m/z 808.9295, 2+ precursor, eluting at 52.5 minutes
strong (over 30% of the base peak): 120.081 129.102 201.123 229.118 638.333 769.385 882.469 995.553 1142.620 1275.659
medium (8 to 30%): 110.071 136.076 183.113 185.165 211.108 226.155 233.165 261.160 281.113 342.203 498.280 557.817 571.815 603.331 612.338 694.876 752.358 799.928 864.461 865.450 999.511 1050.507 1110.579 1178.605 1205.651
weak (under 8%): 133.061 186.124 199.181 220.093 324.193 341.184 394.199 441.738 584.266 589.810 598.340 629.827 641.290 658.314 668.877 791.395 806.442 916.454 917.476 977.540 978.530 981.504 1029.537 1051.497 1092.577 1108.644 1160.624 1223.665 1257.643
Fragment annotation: imm. F = 120.08; int. GK = 186.12; a2 = 201.12; b2-H2O = 211.11; int. PK = 226.16; b2 = 229.12; int. LF-CO = 233.17; int. LF = 261.16; y2 = 281.11; b3-H2O = 324.19; int. PKD = 341.18; b3 = 342.20; y3 = 394.20; int. PKDEN = 584.27; y10²⁺ = 589.81; b11-H2O²⁺ = 603.33; b11²⁺ = 612.34; y11²⁺ = 638.33; int. PKDENG = 641.29; b12²⁺ = 668.88; y12²⁺ = 694.88; precursor-H2O²⁺ = 799.93; y7 = 806.44; y8-H2O = 917.48; y9 = 1050.51; b10-H2O = 1092.58; b10 = 1110.58; y10 = 1178.61; b11-H2O = 1205.65; b11 = 1223.67; y11-H2O = 1257.64; y11 = 1275.66
Match: EVIPKDENGKILFD (confidence 99%)
Modified residues: none
Monoisotopic mass: 1615.8457 Da
Order not fixed by the main ion series: E1-V2, D6-E7, N8-K10, F13-D14

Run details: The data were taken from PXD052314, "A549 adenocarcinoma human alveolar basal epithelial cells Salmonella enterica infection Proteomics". The study covers Escherichia coli and Homo sapiens. Recorded for this sample: strain: A549; material: cells. Note that the peptides were measured with no protease digestion. Instrument used: Orbitrap Exploris 480. Fragmentation used: HCD.